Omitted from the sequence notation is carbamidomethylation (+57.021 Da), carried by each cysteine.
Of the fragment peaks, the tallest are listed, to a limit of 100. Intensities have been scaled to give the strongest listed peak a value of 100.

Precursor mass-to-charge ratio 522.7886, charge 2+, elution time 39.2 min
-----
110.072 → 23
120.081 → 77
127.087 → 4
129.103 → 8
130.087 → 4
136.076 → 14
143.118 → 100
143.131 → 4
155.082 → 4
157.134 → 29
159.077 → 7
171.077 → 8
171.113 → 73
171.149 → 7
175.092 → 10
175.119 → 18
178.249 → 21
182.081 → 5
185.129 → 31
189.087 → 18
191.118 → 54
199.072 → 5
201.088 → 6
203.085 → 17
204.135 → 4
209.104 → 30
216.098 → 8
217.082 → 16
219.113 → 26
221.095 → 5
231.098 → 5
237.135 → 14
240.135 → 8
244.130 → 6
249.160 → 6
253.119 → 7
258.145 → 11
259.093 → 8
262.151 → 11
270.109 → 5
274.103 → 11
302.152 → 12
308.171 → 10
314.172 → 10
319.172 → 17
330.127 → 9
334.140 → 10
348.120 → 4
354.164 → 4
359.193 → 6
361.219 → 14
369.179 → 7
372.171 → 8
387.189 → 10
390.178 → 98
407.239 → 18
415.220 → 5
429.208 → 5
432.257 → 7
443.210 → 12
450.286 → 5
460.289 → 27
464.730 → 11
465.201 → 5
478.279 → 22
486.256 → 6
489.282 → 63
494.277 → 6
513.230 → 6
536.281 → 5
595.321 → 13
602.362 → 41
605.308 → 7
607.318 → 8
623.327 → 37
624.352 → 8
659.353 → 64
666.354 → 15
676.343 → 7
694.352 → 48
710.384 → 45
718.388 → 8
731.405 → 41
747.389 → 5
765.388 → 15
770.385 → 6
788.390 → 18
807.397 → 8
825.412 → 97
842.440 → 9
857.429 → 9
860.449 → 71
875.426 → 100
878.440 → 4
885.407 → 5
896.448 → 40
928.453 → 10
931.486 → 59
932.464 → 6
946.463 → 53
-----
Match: IAQ(deam)EIGLGSR
Conf.: 99%
Could also be: -
PTMs: deamidation on Q3
Error: +1.5 ppm
Share of listed intensity explained: 23%
Cleavages seen: 9 of 9
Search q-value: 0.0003
Annotation: 157.13: a2 | 175.12: y1 | 185.13: b2 | 240.14: internal-LGS-H2O | 258.15: internal-LGS | 262.15: y2 | 314.17: b3 | 319.17: y3 | 330.13: internal-AQ(deam)E | 415.22: a4 | 432.26: y4 | 443.21: b4 | 489.28: y5 | 602.36: y6 | 731.41: y7 | 842.44: y8-H2O | 860.45: y8 | 931.49: y9

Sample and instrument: The sample under study is from Moorella thermoacetica ATCC 39073. Sample conditions: strain: ATCC 39073. Enzyme: trypsin. These are HCD spectra acquired on Orbitrap Fusion Lumos.